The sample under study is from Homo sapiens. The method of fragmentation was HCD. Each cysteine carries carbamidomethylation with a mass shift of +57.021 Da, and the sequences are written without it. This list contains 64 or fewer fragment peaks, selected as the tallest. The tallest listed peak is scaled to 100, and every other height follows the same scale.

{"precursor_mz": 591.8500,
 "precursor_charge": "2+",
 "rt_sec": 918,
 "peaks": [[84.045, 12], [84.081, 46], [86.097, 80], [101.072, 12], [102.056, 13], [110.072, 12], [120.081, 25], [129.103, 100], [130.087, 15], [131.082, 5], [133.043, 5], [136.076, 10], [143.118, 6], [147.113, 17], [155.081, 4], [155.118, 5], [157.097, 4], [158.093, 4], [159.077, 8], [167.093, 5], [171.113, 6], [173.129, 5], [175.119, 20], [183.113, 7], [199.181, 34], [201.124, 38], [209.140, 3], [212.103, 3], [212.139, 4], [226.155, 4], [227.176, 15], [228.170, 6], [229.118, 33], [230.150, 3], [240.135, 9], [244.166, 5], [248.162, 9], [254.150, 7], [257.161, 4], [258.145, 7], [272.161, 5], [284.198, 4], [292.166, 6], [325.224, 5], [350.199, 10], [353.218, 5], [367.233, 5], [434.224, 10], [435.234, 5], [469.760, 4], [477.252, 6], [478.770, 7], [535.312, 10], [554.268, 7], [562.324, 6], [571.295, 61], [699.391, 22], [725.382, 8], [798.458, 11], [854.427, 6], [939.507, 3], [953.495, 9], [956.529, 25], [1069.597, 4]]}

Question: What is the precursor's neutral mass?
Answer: 1181.685 Da, calculated as (m/z − 1.00728) × 2.

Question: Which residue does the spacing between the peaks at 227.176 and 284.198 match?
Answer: The interval measures 57.022 and matches glycine (G), residue mass 57.021.

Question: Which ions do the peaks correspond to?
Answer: y(1) +R (175.119); y(5) (571.295); y(6) +K (699.391); y(6)^2 (350.199); y(7) +V (798.458); y(9) +GT (956.529); y(9)^2 (478.770); y(10)^2 +L (535.312); b(2) +IL (227.176); b(3) +G (284.198); y(1)-NH3 (158.093); y(5)-NH3 (554.268); y(9)-NH3 (939.507); y(9)-H2O^2 (469.760); b(4)-H2O (367.233); a(2) (199.181); internal GTV-H2O (240.135); internal LGT-H2O (254.150); internal GTV (258.145); internal LGT (272.161); internal VKP (325.224); Imm-K-NH3 (84.081); Imm-L/I (86.097)

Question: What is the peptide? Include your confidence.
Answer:
1. ILGTVKPNANR (confidence 99%)

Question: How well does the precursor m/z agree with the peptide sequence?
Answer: The expected m/z is 591.8513, making the error -2.2 ppm.

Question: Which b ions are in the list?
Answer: b2 and b3.

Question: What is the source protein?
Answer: Galectin-3 (LGALS3, P17931), residues 134 to 144.

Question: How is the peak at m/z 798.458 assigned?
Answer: The m/z 798.458 peak is y(7), meaning the last 7 residues (VKPNANR), charge 1+.